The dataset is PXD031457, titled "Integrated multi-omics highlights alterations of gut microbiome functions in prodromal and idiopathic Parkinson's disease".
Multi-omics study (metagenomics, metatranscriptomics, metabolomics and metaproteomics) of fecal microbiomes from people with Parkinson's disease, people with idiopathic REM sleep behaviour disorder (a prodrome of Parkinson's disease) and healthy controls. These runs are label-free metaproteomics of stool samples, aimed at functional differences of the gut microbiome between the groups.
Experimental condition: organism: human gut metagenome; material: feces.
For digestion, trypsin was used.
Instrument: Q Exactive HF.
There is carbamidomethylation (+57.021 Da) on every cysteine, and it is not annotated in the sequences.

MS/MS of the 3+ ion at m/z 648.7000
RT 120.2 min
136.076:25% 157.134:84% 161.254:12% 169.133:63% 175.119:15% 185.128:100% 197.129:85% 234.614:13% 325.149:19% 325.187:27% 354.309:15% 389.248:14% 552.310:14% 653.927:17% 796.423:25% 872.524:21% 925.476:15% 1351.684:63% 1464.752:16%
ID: ALVPVLPSIEEFPYTIR
Conf.: very high
Other possibilities: none in contention
Elemental formula: C93H146N20O25
Calculated monoisotopic mass: 1943.0768 Da
Mass error: +0.7 ppm
Matched intensity: 85%
Neutral mass: 1943.078 Da
Ion assignments: 175.119 y_1; 389.248 y_3; 552.310 y_4; 325.187 y_5 2+; 796.423 y_6; 925.476 y_7; 1351.684 y_11; 1464.752 y_12; 185.128 b_2; 157.134 a_2; 169.133 internal VP-CO; 197.129 internal VP; 136.076 Y immonium